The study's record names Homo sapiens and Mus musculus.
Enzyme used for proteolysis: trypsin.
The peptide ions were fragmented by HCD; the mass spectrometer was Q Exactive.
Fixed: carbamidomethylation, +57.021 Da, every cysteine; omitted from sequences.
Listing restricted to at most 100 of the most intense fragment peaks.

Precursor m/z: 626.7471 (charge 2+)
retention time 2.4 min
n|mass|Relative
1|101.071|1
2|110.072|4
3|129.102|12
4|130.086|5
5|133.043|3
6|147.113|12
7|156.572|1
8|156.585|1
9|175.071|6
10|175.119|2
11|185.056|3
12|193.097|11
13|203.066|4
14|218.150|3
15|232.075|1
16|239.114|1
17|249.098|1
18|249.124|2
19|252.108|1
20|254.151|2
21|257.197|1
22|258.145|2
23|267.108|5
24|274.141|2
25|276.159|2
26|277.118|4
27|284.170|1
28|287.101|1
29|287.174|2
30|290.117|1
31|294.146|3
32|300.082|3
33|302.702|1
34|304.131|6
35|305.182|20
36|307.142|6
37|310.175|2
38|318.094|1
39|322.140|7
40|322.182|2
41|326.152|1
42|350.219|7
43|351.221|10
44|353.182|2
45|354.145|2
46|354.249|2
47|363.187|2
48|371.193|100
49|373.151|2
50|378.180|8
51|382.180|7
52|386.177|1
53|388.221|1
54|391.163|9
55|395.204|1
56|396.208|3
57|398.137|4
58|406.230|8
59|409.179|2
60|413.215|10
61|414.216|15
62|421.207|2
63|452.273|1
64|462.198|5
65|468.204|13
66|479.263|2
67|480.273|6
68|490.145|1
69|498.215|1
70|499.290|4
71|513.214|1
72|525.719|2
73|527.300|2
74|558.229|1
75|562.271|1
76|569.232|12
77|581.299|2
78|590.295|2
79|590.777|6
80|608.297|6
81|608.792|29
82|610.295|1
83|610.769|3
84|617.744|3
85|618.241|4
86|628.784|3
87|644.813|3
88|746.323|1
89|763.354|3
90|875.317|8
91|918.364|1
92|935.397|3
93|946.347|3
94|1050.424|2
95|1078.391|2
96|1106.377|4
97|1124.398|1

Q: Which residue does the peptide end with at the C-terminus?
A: K, lysine.

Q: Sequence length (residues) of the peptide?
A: The peptide is 12 residues long.

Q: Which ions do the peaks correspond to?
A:
129.102  y1-H2O
130.086  y1-NH3
133.043  imm(C(cam))
147.113  y1
175.071  a2
185.056  b2-H2O
203.066  b2
290.117  y2-NH3
300.082  b3-H2O
307.142  y2
318.094  b3
378.180  y3
382.180  y7(2+)
386.177  int. GDGR
468.204  y9(2+)
490.145  b5
525.719  y10(2+)
569.232  y11(2+)
617.744  prec-H2O(2+)
618.241  prec-NH3(2+)
746.323  y7-NH3
763.354  y7
875.317  b9
918.364  y9-NH3
935.397  y9
946.347  b10
1050.424  y10
1078.391  a11
1106.377  b11

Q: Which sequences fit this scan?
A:
- DSDGDGRGDACK [high, 99%]

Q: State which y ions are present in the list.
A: y1, y2, y3, y7, y9, y10 and y11.

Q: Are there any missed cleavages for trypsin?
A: The count is 1, after R7.

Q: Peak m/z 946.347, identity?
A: Identity of m/z 946.347: b10 - the first 10 residues (DSDGDGRGDA), charge 1+.

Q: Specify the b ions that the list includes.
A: b2, b3, b5, b9, b10 and b11.